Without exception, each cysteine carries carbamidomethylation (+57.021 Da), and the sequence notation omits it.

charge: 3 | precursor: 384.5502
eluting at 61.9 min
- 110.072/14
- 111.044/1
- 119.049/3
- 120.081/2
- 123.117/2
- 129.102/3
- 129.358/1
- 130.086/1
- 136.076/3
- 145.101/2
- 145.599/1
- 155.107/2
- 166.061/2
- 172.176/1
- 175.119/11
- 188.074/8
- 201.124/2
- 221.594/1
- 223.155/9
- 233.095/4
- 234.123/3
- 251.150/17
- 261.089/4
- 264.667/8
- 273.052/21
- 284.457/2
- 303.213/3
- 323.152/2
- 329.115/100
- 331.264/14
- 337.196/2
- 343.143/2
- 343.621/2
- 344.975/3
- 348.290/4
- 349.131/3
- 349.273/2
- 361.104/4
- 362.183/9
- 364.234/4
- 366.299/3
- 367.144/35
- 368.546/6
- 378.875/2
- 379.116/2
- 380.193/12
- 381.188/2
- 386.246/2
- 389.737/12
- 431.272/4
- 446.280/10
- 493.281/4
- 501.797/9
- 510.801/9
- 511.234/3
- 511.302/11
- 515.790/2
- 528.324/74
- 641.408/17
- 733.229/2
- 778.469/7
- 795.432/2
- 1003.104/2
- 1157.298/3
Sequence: MELHIPQKR - 99%
Modified residues: none; Species: Homo sapiens; Measured neutral mass: 1150.629 Da; Order not fixed by the main ion series: none
Ion assignments: 110.07 imm. H; 175.12 y1; 233.10 a2; 261.09 b2; 264.67 y4^2; 303.21 y2; 362.18 internal-ELH-18; 364.23 internal-LHI; 378.88 precursor-17^3; 380.19 internal-ELH; 389.74 y6^2; 431.27 y3; 446.28 y7^2; 501.80 y8-18^2; 510.80 y8^2; 511.23 b4; 511.30 y4-17; 528.32 y4; 641.41 y5; 778.47 y6

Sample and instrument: Sample: Homo sapiens. Protease: trypsin. Precursor fragmentation: HCD.